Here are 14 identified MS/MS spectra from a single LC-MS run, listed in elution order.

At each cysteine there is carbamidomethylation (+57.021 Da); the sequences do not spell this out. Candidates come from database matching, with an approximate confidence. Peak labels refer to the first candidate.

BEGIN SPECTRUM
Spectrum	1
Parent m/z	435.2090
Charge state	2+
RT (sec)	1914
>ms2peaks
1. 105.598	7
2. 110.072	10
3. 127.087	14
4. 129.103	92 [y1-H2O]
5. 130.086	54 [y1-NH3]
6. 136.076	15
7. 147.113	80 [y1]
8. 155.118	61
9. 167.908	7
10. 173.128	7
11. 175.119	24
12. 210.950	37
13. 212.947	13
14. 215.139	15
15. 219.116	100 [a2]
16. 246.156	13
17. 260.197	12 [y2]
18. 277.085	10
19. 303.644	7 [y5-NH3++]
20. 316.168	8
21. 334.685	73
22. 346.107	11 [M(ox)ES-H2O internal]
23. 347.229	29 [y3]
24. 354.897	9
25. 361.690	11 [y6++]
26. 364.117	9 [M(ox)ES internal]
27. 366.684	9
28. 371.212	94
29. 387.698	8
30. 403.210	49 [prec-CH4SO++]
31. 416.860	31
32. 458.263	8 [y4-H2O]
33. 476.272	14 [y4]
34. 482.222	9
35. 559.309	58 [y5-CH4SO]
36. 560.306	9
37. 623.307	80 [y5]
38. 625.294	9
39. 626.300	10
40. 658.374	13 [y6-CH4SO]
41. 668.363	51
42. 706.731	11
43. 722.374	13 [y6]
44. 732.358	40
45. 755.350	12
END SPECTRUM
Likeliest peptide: M(ox)VM(ox)ESIK
Confidence in the match: 0.99
Molecular formula: C35H64N8O13S2

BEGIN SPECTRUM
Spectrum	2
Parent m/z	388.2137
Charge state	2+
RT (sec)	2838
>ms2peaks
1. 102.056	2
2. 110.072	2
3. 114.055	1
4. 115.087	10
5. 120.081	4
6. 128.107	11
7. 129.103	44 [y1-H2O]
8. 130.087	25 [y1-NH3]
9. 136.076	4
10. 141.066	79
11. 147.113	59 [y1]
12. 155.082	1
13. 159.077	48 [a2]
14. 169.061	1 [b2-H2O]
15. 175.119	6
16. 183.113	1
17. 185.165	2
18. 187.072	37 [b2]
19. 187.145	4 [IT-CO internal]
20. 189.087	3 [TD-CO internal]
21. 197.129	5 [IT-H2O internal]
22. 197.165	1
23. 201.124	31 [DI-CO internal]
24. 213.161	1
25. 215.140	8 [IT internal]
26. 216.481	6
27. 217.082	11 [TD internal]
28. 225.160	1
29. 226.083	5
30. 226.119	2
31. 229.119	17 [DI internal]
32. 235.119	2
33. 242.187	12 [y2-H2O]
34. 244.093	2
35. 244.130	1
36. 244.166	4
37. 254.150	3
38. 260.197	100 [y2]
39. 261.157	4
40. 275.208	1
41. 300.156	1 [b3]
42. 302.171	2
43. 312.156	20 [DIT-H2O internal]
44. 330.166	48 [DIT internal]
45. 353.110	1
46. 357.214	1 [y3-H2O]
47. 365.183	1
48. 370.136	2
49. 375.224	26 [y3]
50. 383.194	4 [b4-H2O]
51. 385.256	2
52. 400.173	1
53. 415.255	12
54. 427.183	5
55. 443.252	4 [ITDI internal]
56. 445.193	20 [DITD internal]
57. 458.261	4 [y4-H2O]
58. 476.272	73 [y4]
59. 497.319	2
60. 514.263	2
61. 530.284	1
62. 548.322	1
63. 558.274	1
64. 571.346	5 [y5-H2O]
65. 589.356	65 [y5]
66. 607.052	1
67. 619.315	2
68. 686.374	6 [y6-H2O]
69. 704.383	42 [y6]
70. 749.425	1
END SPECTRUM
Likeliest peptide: ADITDIK
Confidence in the match: 0.99
Molecular formula: C33H58N8O13

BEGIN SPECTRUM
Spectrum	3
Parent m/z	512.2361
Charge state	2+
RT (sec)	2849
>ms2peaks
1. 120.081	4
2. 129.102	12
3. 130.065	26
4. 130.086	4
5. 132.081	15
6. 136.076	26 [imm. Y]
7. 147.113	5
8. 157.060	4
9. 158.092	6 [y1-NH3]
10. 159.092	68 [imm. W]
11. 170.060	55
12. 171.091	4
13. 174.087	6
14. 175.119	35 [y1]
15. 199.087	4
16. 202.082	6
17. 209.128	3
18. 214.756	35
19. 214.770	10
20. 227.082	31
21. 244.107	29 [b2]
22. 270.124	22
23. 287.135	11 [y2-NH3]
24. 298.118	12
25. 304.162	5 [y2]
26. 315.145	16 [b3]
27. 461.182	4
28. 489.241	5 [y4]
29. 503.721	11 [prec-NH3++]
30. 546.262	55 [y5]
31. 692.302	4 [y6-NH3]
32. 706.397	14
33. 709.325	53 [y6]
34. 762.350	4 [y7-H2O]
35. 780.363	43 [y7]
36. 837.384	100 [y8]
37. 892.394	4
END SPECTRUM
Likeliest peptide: WGAYGNAER
Confidence in the match: 0.99
Molecular formula: C45H62N14O14

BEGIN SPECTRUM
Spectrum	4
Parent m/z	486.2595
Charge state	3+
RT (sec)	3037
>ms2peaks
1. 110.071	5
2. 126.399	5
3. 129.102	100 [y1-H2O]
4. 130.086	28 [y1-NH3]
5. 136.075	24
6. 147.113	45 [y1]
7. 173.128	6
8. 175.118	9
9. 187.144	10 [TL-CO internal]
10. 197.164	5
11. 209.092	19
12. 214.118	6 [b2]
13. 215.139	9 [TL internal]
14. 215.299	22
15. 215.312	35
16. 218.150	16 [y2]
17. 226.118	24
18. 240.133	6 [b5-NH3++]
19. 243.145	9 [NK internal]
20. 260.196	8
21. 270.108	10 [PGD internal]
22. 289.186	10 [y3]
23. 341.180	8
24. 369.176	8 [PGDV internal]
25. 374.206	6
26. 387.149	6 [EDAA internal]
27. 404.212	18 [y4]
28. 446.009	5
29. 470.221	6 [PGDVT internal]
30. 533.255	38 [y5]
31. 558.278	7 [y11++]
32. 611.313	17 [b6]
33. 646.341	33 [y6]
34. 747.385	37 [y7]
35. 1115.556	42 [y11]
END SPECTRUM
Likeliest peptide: VNKPGDVTLEDAAK
Confidence in the match: 0.99
Molecular formula: C62H105N17O23

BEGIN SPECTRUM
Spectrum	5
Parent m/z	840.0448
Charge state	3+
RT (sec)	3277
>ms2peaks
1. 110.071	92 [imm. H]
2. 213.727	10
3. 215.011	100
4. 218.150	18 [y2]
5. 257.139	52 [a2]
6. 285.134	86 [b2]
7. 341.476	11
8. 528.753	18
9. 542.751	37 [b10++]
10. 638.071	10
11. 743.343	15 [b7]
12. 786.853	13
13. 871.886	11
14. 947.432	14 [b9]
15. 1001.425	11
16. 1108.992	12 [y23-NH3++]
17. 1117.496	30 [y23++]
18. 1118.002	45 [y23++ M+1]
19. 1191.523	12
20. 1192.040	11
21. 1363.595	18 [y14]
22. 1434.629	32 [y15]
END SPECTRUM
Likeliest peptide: HFSSGVQFGHAGASANADEETAEAK
Confidence in the match: 0.90
Molecular formula: C106H156N32O40

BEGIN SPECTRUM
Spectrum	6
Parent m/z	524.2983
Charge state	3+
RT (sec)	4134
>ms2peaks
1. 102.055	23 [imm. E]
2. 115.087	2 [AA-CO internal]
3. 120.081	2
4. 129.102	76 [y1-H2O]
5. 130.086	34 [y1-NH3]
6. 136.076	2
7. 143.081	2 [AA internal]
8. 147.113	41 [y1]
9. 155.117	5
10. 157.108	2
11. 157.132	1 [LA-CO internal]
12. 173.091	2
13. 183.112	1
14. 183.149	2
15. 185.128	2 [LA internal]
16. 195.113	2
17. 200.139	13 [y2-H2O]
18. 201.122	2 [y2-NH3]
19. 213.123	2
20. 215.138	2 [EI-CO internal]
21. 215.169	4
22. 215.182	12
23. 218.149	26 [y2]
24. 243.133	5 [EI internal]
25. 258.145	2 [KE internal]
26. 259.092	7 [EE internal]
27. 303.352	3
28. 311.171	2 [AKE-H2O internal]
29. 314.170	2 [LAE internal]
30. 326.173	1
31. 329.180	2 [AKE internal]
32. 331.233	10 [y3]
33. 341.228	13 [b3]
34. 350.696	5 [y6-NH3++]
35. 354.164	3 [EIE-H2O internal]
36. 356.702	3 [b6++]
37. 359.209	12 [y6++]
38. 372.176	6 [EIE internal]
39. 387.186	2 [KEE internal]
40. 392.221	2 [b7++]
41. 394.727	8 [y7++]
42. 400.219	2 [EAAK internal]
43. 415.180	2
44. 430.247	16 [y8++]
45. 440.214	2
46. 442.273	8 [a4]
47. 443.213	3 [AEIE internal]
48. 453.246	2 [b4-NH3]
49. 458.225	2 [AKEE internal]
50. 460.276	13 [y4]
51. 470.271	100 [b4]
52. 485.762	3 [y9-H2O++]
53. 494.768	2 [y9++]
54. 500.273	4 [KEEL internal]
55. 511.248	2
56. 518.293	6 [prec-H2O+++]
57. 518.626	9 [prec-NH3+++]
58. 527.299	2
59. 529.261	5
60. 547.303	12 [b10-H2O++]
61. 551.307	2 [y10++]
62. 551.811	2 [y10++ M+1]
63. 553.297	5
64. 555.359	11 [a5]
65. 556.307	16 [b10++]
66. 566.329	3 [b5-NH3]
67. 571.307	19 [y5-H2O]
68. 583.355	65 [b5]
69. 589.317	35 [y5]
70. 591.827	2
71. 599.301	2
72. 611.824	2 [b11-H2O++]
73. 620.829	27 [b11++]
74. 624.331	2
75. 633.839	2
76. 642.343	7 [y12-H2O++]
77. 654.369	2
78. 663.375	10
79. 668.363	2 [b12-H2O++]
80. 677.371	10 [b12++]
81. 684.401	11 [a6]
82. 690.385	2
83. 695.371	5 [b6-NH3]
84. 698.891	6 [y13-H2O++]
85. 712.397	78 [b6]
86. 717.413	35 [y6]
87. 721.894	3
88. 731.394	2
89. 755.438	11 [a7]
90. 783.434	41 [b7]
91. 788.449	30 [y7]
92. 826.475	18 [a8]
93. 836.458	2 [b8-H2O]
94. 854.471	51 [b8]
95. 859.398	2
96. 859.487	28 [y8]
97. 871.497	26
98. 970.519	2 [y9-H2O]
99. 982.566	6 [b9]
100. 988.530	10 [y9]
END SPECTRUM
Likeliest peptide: RLAEIEAAKEELAK
Confidence in the match: 0.99
Molecular formula: C68H119N19O23

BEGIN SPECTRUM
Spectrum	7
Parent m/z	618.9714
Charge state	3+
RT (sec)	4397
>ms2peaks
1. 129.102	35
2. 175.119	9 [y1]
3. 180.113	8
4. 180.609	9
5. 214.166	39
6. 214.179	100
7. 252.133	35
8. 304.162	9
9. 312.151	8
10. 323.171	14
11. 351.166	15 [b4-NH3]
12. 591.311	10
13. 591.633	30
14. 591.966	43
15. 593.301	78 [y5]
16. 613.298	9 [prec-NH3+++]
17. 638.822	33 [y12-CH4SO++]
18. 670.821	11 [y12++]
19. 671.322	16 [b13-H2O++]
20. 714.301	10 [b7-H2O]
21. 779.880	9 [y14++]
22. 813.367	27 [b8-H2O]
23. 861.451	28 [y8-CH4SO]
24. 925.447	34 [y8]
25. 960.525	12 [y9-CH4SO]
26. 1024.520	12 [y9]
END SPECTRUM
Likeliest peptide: QPAAFCGVVGM(ox)KPTYGR
Confidence in the match: 0.90
Molecular formula: C81H127N23O23S2

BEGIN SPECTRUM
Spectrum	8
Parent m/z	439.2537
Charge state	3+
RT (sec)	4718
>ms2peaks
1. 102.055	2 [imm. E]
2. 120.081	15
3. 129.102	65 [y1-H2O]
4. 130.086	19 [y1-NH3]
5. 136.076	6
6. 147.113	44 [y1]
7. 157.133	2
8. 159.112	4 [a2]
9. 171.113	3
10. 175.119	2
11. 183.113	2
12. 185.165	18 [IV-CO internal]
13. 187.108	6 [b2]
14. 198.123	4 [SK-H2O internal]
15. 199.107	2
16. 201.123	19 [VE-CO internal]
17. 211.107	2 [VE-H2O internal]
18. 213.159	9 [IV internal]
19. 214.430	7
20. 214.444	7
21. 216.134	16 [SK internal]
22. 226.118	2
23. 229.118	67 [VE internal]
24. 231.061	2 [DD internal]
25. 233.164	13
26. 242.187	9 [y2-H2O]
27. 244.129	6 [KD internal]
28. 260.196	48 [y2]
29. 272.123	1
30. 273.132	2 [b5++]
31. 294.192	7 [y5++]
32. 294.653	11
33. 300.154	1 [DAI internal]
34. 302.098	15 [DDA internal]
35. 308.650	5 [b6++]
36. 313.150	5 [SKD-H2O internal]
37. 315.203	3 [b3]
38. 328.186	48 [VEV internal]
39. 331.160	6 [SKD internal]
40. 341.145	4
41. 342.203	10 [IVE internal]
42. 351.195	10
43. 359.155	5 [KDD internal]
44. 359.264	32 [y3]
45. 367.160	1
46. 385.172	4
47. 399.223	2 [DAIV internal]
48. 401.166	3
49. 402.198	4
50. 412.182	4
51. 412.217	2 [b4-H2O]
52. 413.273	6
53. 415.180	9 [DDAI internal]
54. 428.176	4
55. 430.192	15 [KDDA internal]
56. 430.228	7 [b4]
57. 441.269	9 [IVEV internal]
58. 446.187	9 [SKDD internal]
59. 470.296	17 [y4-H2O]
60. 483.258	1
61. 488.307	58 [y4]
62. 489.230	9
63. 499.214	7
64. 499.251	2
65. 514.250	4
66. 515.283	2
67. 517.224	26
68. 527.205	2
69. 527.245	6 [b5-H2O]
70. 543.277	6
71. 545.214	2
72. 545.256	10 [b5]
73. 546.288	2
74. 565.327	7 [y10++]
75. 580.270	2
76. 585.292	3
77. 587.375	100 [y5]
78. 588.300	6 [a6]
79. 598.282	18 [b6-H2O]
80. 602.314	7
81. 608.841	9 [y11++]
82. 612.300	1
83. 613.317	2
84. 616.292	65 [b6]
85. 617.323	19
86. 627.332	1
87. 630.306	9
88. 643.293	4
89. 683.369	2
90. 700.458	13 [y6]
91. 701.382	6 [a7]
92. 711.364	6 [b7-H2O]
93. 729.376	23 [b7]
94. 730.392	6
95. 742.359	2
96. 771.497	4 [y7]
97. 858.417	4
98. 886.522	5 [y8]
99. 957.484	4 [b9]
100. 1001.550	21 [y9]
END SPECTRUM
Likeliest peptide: VSKDDAIVEVIK
Confidence in the match: 0.99
Molecular formula: C58H102N14O20

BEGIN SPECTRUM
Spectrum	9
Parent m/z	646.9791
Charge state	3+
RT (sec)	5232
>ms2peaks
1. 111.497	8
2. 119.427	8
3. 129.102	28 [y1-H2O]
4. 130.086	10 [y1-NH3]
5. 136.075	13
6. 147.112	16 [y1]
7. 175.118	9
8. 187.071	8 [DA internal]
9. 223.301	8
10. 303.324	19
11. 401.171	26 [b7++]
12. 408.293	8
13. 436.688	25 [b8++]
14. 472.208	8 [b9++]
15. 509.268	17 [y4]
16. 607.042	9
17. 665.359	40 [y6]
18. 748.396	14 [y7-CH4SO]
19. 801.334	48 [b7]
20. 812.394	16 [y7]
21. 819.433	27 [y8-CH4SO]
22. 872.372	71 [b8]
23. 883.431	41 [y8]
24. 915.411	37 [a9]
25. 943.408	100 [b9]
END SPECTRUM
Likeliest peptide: AVRDDEDAALAM(ox)GVNTFK
Confidence in the match: 0.90
Molecular formula: C81H131N23O30S

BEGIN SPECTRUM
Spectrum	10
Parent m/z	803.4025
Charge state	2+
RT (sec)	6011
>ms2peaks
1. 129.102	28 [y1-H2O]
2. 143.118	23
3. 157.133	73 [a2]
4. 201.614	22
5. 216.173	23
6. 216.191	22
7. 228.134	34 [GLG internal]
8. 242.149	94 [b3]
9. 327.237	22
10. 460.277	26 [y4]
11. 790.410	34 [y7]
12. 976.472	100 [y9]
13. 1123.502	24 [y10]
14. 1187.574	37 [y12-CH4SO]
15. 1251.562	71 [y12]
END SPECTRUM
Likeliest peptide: AIGLGAM(ox)GEAQMLAEK
Confidence in the match: 0.90
Molecular formula: C67H116N18O23S2

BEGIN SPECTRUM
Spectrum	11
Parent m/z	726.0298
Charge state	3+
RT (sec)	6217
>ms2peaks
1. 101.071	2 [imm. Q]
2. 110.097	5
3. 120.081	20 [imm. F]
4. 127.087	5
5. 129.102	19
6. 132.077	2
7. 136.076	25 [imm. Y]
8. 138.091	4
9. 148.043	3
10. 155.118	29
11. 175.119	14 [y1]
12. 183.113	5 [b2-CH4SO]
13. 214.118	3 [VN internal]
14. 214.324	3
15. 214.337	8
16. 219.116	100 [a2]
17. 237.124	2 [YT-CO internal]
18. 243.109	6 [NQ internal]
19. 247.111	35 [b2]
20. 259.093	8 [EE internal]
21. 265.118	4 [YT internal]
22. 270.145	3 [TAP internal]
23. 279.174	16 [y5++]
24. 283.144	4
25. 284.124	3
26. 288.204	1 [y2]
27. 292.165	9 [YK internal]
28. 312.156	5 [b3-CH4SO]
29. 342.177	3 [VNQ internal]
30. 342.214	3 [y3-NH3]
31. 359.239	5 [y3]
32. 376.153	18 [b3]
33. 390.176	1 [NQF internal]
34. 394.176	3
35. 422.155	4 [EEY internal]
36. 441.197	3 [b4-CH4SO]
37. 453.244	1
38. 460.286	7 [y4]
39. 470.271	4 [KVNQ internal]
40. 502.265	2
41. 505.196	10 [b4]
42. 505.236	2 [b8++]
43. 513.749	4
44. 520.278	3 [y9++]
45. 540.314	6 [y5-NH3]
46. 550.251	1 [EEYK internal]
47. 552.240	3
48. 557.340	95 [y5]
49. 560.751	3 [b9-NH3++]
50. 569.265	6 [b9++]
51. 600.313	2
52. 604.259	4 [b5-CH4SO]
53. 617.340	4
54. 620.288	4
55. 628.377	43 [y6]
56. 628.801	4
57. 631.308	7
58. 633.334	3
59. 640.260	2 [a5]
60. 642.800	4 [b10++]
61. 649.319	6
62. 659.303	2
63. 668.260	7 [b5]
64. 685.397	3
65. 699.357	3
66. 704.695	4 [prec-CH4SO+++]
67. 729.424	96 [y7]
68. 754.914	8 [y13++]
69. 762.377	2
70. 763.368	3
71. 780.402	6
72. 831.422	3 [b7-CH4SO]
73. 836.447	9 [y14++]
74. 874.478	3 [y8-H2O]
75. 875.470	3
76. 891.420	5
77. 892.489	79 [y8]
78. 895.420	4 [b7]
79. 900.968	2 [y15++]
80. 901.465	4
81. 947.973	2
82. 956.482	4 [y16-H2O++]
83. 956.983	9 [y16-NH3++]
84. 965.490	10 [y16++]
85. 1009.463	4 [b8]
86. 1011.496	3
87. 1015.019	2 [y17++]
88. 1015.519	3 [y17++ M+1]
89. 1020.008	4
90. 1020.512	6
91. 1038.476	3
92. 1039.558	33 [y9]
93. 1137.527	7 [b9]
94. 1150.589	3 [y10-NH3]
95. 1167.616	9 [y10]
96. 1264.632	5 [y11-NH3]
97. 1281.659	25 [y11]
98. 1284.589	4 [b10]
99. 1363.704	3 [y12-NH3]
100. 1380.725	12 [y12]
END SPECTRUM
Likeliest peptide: M(ox)VEEYKVNQFYTAPTAIR
Confidence in the match: 0.99
Molecular formula: C98H150N24O30S

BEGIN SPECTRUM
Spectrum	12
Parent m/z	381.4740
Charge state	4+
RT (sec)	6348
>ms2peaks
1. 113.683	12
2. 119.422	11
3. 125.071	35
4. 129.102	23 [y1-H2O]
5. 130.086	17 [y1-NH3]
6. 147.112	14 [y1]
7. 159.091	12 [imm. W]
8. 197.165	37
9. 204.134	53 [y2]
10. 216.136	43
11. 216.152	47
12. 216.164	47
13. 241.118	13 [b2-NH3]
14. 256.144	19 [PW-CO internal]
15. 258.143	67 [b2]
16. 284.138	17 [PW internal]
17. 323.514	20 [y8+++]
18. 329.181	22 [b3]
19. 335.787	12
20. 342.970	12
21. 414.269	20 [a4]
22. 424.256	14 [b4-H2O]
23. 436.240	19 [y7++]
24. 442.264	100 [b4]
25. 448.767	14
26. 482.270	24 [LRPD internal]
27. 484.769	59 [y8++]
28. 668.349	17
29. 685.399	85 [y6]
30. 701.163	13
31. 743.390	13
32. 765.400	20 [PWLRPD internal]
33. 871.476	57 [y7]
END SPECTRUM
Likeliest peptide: KEAIIPWLRPDGK
Confidence in the match: 0.99
Molecular formula: C71H115N19O18

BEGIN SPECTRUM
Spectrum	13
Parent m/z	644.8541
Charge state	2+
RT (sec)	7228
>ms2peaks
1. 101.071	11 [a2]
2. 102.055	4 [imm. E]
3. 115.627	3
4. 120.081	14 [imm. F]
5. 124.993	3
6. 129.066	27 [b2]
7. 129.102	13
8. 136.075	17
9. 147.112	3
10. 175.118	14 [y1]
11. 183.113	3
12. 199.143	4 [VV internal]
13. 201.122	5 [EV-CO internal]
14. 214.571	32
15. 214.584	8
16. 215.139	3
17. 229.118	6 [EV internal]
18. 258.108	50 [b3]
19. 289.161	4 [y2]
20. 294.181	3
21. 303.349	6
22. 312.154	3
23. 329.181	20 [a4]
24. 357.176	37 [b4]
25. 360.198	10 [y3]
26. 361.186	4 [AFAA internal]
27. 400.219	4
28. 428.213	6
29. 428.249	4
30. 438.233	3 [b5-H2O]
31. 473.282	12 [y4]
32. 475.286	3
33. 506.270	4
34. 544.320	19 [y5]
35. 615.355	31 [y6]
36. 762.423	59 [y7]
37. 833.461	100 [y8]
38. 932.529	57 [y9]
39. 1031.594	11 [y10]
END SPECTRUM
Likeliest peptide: GAEVVAFAAIANR
Confidence in the match: 0.99
Molecular formula: C57H93N17O17

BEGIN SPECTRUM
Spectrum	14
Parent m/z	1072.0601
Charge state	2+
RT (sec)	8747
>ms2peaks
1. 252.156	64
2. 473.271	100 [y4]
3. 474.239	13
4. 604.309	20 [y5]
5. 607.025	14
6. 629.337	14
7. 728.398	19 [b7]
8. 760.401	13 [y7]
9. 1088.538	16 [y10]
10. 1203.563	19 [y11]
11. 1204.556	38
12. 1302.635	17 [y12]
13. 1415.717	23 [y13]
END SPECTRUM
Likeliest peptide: MVDGVLLLVDAQEGVMPQTK
Confidence in the match: 0.90
Molecular formula: C93H159N23O30S2

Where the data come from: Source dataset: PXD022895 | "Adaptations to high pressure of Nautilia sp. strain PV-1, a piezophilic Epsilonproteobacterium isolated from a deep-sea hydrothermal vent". The sample analysed here came from Nautilia sp. PV-1. Experimental condition: strain: PV-1; material: cells; genome: NZ_CP026530. Proteins were proteolysed with trypsin. The instrument used was Q Exactive HF.